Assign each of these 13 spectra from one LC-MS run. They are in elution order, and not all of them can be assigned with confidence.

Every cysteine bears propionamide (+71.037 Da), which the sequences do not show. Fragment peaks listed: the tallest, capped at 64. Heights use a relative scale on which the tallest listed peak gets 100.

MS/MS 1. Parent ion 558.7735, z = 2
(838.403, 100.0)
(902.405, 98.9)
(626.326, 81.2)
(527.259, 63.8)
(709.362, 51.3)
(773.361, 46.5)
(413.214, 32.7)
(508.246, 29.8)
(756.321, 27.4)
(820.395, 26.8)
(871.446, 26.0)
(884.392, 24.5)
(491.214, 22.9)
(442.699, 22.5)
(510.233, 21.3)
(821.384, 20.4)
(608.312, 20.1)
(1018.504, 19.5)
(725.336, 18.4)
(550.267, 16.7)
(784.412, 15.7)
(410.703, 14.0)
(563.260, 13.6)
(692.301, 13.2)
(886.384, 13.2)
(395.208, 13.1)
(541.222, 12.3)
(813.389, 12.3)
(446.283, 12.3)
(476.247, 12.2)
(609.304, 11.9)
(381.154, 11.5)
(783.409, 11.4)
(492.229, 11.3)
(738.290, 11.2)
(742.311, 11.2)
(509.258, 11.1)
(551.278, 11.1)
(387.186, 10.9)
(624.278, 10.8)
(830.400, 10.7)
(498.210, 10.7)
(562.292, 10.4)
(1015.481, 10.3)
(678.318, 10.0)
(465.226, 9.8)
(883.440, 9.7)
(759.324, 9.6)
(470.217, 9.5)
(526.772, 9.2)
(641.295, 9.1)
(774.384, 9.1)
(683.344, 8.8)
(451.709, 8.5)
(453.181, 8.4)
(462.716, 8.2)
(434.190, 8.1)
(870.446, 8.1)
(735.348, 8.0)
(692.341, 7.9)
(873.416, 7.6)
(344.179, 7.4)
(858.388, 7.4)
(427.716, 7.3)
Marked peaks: y(3) (413.214), y(4) (527.259), y(5) (626.326), y(6) (773.361), y(6)^2 (387.186), y(7) (902.405), y(7)^2 (451.709), y(8) (1015.481), y(8)^2 (508.246), b(3) (344.179), b(4) (491.214), y(3)-H2O (395.208), y(4)-NH3 (510.233), y(5)-H2O (608.312), y(5)-NH3 (609.304), y(6)-CH4SO (709.362), y(6)-NH3 (756.321), y(7)-CH4SO (838.403), y(7)-H2O (884.392), y(7)-H2O^2 (442.699), y(8)-CH4SO^2 (476.247), p-CH4SO^2 (526.772), p-NH3^2 (550.267), internal NHE (381.154), internal M[Oxidation]VNH (498.210)
Candidate: TLEM[Oxidation]VNHEK
Confidence in the match: very high, 99%
Runners-up: n/a
Modified residues: oxidation on M4 | Intensity explained: 62% | Bonds covered: 6 of 8 | Neutral mass: 1115.532 Da | Peptide ends: one end was not made by the enzyme | Residues the ladder does not order: H7-K9

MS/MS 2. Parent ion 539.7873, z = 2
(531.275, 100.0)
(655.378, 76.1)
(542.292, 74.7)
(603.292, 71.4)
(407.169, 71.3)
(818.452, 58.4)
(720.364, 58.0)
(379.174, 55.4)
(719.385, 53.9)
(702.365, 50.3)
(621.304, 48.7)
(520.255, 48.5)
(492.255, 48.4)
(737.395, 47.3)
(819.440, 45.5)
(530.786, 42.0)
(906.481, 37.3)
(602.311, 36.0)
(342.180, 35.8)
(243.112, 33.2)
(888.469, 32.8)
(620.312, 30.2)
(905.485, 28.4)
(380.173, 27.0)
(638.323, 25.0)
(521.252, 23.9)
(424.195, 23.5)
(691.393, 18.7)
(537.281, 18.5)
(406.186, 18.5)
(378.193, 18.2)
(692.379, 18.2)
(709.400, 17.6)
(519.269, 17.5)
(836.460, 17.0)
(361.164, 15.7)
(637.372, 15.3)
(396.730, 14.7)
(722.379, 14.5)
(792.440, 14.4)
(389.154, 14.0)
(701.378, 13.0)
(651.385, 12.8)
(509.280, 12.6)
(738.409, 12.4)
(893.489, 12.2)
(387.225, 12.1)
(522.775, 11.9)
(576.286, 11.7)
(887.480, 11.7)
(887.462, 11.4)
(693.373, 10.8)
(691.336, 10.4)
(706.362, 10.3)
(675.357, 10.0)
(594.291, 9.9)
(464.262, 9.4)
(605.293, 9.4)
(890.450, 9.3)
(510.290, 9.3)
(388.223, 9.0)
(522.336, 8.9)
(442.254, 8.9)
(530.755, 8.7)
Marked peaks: y(2) (243.112), y(3) (342.180), y(5) (542.292), y(6) (655.378), y(7) (792.440), y(8) (893.489), b(4) (424.195), b(5) (537.281), b(6) (638.323), b(7) (737.395), b(8) (836.460), y(6)-H2O (637.372), b(4)-H2O (406.186), b(4)-NH3 (407.169), b(5)-H2O (519.269), b(5)-NH3 (520.255), b(6)-H2O (620.312), b(6)-NH3 (621.304), b(7)-H2O (719.385), b(7)-NH3 (720.364), b(8)-H2O (818.452), b(8)-NH3 (819.440), b(9)-H2O (905.485), b(9)-NH3 (906.481), a(5) (509.280), a(7) (709.400), p-H2O^2 (530.786), p-NH3^2 (531.275), internal TVVS (387.225)
Candidate: QGTHITVVSH
Confidence in the match: very high, 99%
Runners-up: n/a
Modified residues: none | Intensity explained: 62% | Bonds covered: 7 of 9 | Neutral mass: 1077.560 Da | Peptide ends: one end was not made by the enzyme | Residues the ladder does not order: Q1-G2, S9-H10

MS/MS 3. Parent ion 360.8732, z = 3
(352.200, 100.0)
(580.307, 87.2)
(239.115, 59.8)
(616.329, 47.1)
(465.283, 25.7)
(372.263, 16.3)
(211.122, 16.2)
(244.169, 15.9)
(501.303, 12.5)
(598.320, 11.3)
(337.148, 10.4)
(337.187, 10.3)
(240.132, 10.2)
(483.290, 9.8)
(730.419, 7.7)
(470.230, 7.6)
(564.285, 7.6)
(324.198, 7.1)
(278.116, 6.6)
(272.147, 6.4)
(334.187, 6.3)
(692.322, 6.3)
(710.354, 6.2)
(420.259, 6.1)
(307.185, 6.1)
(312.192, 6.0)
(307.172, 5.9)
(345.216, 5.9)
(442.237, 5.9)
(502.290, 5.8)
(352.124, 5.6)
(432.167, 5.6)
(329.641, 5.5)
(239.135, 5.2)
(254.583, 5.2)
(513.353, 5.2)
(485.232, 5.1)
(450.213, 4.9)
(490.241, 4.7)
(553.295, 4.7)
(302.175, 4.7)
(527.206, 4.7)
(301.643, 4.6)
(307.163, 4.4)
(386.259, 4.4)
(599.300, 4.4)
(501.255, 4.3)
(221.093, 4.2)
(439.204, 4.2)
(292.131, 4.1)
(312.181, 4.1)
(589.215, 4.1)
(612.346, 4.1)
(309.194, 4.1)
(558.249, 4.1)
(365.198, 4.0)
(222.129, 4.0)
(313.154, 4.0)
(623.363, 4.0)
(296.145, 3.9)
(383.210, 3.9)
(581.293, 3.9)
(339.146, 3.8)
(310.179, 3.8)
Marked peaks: -
Candidate: no reliable match
Neutral mass: 1079.598 Da

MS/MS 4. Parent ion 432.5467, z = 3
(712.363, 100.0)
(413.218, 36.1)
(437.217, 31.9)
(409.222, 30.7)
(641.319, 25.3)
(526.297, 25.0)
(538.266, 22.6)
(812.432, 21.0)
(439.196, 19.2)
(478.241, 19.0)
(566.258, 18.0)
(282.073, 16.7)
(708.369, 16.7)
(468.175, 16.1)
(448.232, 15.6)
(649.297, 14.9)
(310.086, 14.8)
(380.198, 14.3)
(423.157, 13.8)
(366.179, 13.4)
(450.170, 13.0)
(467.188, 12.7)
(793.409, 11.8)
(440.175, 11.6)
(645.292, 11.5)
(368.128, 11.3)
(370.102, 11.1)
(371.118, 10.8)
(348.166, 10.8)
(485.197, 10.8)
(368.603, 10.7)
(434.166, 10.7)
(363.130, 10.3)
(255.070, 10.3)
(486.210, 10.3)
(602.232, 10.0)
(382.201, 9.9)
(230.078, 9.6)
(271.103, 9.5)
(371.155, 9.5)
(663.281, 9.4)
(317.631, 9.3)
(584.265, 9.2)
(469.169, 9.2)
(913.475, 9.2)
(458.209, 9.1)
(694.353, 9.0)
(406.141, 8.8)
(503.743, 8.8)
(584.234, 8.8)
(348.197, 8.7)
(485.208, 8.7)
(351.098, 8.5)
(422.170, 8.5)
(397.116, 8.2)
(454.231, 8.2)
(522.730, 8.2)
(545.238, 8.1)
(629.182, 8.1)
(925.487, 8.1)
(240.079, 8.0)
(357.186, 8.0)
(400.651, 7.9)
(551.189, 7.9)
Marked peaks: y(3) (413.218), y(4) (526.297), y(5) (641.319), y(6) (712.363), y(8) (925.487), b(4) (371.155), b(5) (485.197), b(6) (584.265), y(6)-H2O (694.353), y(6)-NH3^2 (348.166), y(7)-H2O (793.409), y(8)-H2O^2 (454.231), b(5)-H2O (467.188), b(5)-NH3 (468.175), b(6)-H2O (566.258)
Candidate: VS[Dehydrated]SDNVADLHEK
Confidence in the match: very low, 30%
Runners-up: VSS[Dehydrated]DNVADLHEK (very low, 30%); VSSD[Dehydrated]NVADLHEK (very low, 25%)
Neutral mass: 1294.618 Da

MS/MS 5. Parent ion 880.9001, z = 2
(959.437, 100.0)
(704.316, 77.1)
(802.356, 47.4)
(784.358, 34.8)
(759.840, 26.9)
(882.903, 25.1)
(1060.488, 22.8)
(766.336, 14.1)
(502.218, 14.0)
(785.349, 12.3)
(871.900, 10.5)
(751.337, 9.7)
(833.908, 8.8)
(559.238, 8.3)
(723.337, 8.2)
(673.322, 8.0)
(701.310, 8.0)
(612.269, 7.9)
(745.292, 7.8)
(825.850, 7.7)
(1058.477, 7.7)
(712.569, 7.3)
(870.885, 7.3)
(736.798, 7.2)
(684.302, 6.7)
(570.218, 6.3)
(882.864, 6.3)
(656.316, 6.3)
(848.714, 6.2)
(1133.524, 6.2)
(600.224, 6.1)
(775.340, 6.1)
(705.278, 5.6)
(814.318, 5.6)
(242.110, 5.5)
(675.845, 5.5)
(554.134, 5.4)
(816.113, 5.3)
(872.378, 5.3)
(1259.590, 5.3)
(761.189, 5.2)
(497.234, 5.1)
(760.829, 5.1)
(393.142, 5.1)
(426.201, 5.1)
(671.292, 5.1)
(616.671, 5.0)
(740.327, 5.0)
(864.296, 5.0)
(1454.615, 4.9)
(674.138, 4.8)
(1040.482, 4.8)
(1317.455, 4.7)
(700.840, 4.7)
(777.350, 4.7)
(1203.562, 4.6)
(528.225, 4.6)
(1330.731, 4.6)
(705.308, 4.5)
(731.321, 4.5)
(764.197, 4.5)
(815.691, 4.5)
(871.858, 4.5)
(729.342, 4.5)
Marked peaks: y(7) (704.316), y(8) (775.340), y(10) (959.437), y(11) (1060.488), y(14) (1259.590), y(16)^2 (731.321), y(17)^2 (759.840), b(5) (502.218), b(6) (559.238), b(8) (701.310), b(9) (802.356), b(7)-H2O (612.269), b(9)-H2O (784.358), b(16)-H2O (1454.615), p-H2O^2 (871.900), p-NH3^2 (872.378)
Candidate: IEGSN[Deamidated]GAATPSAPCGSGGR
Confidence in the match: high, 85%
Runners-up: n/a
Modified residues: deamidation on N5 | Intensity explained: 55% | Bonds covered: 8 of 18 | Neutral mass: 1759.786 Da | Residues the ladder does not order: I1-E2, S4-N5, P10-S11, P13-R19

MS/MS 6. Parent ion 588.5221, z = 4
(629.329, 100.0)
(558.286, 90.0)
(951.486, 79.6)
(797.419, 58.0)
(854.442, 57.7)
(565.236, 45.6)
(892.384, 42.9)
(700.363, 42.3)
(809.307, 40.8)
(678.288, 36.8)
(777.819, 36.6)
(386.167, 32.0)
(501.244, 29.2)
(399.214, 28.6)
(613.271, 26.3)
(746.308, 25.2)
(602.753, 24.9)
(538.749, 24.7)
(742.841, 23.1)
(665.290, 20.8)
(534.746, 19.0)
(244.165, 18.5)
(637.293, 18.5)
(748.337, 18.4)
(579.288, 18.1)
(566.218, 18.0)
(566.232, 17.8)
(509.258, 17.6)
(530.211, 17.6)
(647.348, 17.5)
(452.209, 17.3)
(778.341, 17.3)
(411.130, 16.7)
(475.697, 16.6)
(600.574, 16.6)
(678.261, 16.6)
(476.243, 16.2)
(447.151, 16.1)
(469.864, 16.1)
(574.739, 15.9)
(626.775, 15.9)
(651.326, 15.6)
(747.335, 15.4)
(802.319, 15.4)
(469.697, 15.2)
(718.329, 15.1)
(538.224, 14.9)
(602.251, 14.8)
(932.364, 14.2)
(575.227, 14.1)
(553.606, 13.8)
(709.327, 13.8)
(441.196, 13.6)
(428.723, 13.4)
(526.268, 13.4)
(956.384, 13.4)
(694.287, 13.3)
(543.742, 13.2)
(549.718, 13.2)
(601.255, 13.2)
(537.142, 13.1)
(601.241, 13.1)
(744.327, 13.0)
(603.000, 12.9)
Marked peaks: y(2) (244.165), y(6) (558.286), y(7) (629.329), y(8) (700.363), y(9) (797.419), y(9)^2 (399.214), y(10) (854.442), y(11) (951.486), y(11)^2 (476.243), b(15)^2 (777.819)
Candidate: AEPPKAPEQEQAAPGPAAGGEAPK + an iron(III) ion in place of three protons (+52.911 Da) (site open)
Confidence in the match: low, 40%
Runners-up: n/a
Neutral mass: 2350.059 Da

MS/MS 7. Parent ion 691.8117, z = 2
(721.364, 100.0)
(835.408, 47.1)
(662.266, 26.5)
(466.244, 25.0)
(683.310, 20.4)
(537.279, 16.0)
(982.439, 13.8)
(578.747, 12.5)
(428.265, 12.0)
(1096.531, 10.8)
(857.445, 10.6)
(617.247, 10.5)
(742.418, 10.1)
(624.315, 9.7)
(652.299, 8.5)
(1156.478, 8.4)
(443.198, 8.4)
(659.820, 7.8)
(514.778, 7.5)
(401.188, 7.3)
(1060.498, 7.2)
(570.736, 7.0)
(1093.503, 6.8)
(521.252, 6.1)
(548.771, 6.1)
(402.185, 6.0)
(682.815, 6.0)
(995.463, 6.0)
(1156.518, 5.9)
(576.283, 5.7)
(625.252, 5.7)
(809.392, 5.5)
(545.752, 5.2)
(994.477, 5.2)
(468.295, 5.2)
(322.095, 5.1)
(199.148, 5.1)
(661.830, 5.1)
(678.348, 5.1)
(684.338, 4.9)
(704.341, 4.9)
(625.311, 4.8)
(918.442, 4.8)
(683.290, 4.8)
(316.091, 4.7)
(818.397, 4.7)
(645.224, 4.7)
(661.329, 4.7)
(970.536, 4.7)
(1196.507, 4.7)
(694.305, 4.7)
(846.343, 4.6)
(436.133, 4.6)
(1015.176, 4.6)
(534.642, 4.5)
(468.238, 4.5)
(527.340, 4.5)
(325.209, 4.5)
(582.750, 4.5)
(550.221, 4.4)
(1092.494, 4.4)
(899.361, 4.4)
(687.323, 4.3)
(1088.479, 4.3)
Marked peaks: y(3) (466.244), y(4) (537.279), y(5) (624.315), y(6) (721.364), y(7) (835.408), b(5) (662.266), b(7) (846.343), y(6)-NH3 (704.341), p-H2O^2 (682.815)
Candidate: [Formyl]-ITCMNPSAYQR
Confidence in the match: moderate, 75%
Runners-up: IT[Formyl]CMNPSAYQR (very low, 10%)
Neutral mass: 1381.609 Da

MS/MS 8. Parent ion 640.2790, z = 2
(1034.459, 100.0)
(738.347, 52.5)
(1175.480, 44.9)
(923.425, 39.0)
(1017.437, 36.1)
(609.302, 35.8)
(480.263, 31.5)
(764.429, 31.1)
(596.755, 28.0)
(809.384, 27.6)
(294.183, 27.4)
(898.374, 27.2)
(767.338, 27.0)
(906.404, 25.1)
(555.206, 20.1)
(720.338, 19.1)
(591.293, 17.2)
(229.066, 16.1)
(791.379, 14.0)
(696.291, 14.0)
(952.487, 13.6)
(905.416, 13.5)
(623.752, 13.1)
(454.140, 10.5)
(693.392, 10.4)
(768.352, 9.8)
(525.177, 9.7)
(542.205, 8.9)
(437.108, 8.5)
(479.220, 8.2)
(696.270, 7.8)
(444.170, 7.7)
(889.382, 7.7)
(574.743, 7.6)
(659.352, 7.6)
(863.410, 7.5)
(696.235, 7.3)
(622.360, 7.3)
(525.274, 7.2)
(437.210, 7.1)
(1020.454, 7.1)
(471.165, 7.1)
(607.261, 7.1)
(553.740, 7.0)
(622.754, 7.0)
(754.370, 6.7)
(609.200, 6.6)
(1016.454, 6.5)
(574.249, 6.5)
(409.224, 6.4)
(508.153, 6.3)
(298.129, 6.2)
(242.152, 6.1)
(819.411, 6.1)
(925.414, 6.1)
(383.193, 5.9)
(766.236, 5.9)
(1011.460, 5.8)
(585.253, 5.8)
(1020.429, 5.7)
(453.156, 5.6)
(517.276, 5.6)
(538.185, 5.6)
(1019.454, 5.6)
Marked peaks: y(2) (294.183), y(3) (480.263), y(4) (609.302), y(5) (738.347), y(6) (809.384), y(7) (923.425), y(8) (1034.459), b(4) (471.165), b(5) (542.205), y(4)-H2O (591.293), y(5)-H2O (720.338), y(6)-H2O (791.379), y(7)-H2O (905.416), y(7)-NH3 (906.404), y(8)-H2O (1016.454), y(8)-NH3 (1017.437), y(9)-H2O^2 (574.249), y(9)-NH3^2 (574.743), b(2)-NH3 (229.066), b(4)-H2O (453.156), b(4)-NH3 (454.140), b(5)-NH3 (525.177), internal NAEE (444.170)
Candidate: NMQ[Ammonia-loss]NAEEWFK
Confidence in the match: moderate, 65%
Runners-up: NMQN[Ammonia-loss]AEEWFK (very low, 10%)
Neutral mass: 1278.543 Da

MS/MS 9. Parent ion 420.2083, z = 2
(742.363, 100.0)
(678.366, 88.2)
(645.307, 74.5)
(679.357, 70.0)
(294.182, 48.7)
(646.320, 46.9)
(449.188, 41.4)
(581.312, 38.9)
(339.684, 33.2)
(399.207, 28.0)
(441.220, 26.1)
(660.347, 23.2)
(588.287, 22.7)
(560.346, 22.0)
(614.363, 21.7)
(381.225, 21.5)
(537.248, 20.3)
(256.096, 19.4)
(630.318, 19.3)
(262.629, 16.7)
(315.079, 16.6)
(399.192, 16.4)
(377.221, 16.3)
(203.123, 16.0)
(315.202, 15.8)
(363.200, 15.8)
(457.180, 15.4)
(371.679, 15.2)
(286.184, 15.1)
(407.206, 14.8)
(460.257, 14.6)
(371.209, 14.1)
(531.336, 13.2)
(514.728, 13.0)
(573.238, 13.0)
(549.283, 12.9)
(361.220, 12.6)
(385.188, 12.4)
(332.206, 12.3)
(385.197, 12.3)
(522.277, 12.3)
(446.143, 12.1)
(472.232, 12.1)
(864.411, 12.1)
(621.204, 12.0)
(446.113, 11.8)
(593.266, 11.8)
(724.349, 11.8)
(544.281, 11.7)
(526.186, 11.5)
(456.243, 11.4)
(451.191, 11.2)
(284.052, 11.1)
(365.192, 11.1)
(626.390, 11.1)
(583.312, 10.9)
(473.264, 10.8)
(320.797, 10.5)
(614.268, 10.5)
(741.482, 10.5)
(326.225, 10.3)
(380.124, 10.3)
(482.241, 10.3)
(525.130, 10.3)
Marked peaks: y(2) (294.182), y(3) (441.220), y(4) (588.287), y(5) (645.307), y(6) (742.363), y(6)^2 (371.679), b(4) (399.207), y(3)-CH4SO (377.221), y(5)-CH4SO (581.312), y(6)-CH4SO (678.366), y(6)-CH4SO^2 (339.684), b(5)-CH4SO (482.241), a(4) (371.209), internal PGFM[Oxidation] (449.188)
Candidate: PPGFM[Oxidation]FK
Confidence in the match: very high, 99%
Runners-up: n/a
Modified residues: oxidation on M5 | Intensity explained: 42% | Bonds covered: 5 of 6 | Neutral mass: 838.402 Da | Peptide ends: one end was not made by the enzyme | Residues the ladder does not order: F6-K7

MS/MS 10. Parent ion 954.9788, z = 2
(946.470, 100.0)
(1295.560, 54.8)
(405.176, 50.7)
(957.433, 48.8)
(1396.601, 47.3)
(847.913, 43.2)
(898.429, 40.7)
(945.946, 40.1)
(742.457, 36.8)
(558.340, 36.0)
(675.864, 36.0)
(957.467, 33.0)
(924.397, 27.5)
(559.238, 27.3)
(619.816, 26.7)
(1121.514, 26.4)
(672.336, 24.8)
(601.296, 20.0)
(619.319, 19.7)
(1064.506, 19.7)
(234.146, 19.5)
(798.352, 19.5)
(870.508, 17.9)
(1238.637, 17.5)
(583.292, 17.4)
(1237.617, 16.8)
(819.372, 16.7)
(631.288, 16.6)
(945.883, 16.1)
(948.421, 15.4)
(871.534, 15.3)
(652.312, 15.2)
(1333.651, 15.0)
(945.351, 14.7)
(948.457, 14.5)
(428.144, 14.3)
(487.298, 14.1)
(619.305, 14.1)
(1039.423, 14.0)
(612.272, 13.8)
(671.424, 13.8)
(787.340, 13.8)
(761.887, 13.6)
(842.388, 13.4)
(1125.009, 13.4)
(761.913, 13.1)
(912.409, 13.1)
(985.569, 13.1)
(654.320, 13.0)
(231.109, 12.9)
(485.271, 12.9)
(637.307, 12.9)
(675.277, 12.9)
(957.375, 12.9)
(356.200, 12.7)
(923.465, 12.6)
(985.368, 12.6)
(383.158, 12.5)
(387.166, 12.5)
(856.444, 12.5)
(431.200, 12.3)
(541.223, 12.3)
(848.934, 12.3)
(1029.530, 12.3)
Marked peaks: y(4) (487.298), y(5) (558.340), y(6) (671.424), y(7) (742.457), y(8) (870.508), y(11) (1237.617), y(11)^2 (619.319), y(12)^2 (675.864), y(14)^2 (761.887), y(16)^2 (847.913), y(17)^2 (898.429), b(6) (559.238), b(8) (787.340), b(9) (924.397), b(10) (1039.423), b(6)-H2O (541.223), b(7)-H2O (654.320), p-NH3^2 (946.470), y(11)^2 M+1 (619.816)
Candidate: ITGDGDIDHDQALAQAIR
Confidence in the match: very high, 99%
Runners-up: n/a
Modified residues: none | Intensity explained: 38% | Bonds covered: 12 of 17 | Neutral mass: 1907.943 Da | Peptide ends: one end was not made by the enzyme | Residues the ladder does not order: G3-D4, G5-D6, Q15-R18

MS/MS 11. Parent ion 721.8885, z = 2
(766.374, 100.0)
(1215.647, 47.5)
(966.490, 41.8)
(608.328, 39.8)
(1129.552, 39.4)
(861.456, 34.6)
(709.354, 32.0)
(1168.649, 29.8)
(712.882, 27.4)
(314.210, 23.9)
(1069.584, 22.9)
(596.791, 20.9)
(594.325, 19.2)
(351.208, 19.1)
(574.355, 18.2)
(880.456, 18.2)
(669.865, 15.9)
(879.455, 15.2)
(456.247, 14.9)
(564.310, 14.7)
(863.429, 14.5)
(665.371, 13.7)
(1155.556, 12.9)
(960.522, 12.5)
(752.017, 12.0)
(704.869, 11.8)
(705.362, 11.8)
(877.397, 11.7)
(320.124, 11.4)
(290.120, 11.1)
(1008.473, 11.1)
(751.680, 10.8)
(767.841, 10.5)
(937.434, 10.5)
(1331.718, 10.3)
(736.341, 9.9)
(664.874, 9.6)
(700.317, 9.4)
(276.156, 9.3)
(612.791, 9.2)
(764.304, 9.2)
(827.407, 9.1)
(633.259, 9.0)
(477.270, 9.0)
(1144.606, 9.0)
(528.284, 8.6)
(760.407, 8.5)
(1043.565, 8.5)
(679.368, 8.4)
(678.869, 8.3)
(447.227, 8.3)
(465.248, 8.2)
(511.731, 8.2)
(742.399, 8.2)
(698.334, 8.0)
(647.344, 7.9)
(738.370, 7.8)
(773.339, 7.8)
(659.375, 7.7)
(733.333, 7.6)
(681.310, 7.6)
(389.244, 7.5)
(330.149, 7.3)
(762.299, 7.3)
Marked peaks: y(2) (276.156), y(3) (389.244), y(6) (760.407), y(7) (861.456), y(8) (960.522), y(9) (1043.565), y(10) (1144.606), y(11) (1215.647), y(11)^2 (608.328), y(12)^2 (664.874), y(6)-H2O (742.399), b(5)-H2O (465.248), b(6)-H2O (564.310), b(7)-H2O (665.371), p-H2O^2 (712.882)
Candidate: NLATT[Dehydrated]VTEEILEK
Confidence in the match: moderate, 75%
Runners-up: NLAT[Dehydrated]TVTEEILEK (very low, 15%)
Neutral mass: 1441.762 Da

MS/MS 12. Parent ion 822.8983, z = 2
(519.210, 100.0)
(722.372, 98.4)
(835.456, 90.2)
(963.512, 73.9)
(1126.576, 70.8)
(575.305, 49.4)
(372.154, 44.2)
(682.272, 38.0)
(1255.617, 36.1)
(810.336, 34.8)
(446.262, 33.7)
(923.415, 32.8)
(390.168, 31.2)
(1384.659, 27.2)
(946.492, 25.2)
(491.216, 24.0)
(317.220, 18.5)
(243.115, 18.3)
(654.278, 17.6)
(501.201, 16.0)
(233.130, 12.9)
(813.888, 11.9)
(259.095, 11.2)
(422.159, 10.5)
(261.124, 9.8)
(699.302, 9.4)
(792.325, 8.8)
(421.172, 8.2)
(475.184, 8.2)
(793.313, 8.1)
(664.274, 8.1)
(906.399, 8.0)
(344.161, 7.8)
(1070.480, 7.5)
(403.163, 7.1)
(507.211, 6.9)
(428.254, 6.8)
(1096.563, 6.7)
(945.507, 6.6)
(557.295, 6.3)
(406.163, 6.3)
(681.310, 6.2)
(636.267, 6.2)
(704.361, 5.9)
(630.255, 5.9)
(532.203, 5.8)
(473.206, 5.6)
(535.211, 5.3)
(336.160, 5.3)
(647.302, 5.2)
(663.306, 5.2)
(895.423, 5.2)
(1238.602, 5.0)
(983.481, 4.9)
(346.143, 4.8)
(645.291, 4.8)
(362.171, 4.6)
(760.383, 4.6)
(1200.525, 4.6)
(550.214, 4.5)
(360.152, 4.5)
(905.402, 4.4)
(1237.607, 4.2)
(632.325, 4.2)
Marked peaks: y(3) (317.220), y(4) (446.262), y(5) (575.305), y(6) (722.372), y(7) (835.456), y(8) (963.512), y(9) (1126.576), y(10) (1255.617), b(3) (390.168), b(4) (519.210), b(5) (682.272), b(6) (810.336), b(7) (923.415), b(8) (1070.480), y(4)-H2O (428.254), y(5)-H2O (557.295), y(6)-H2O (704.361), y(8)-H2O (945.507), y(8)-NH3 (946.492), y(10)-H2O (1237.607), y(10)-NH3 (1238.602), b(3)-H2O (372.154), b(4)-H2O (501.201), b(6)-H2O (792.325), b(6)-NH3 (793.313), b(7)-H2O (905.402), b(7)-NH3 (906.399), a(3) (362.171), a(4) (491.216), a(5) (654.278), a(7) (895.423), p-H2O^2 (813.888), internal EE (259.095), internal EYQ-H2O (403.163), internal FEE (406.163), internal EYQ (421.172)
Candidate: [Delta:H(2)C(2)]-FTDEYQLFEELGK
Confidence in the match: moderate, 80%
Runners-up: n/a
Neutral mass: 1643.782 Da

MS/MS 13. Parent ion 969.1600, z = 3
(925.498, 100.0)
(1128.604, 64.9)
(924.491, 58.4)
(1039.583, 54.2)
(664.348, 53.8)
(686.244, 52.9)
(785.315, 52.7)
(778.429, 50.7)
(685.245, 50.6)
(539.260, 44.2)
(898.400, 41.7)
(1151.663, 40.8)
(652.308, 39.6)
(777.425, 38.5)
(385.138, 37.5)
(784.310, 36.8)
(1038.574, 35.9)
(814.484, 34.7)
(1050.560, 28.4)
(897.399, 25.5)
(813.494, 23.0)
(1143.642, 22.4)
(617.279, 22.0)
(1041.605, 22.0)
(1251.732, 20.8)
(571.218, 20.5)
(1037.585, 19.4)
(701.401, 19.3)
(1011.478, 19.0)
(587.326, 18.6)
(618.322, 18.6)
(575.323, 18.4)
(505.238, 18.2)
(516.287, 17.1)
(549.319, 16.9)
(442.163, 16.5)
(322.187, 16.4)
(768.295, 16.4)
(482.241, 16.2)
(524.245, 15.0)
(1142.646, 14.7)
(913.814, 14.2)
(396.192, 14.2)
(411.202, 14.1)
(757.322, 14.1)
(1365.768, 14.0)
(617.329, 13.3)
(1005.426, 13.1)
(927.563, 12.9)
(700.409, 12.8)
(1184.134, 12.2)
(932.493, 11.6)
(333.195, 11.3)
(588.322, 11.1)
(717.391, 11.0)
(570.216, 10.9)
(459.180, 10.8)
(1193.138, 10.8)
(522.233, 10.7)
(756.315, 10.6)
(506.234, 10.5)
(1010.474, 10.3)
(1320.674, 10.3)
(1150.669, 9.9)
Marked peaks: y(4) (516.287), y(5) (587.326), y(6) (700.409), y(7) (813.494), y(9) (1041.605), y(10) (1142.646), b(9) (1005.426)
Candidate: TCATDTNNIQVVFDAVTDIIIANNLR
Confidence in the match: high, 90%
Runners-up: n/a
Modified residues: only the fixed ones | Intensity explained: 8% | Bonds covered: 7 of 25 | Neutral mass: 2904.458 Da | Peptide ends: one end was not made by the enzyme | Residues the ladder does not order: T1-I9, Q10-V16, D18-I19, N23-R26

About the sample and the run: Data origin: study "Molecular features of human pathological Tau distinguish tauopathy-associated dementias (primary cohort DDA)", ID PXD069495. The sample was taken from Homo sapiens. Conditions of this sample: material: cerebral cortex; clinical group: chronic traumatic encephalopathy; extract: sarkosyl-insoluble fraction. Protease for the digest: trypsin. Recorded on timsTOF Pro.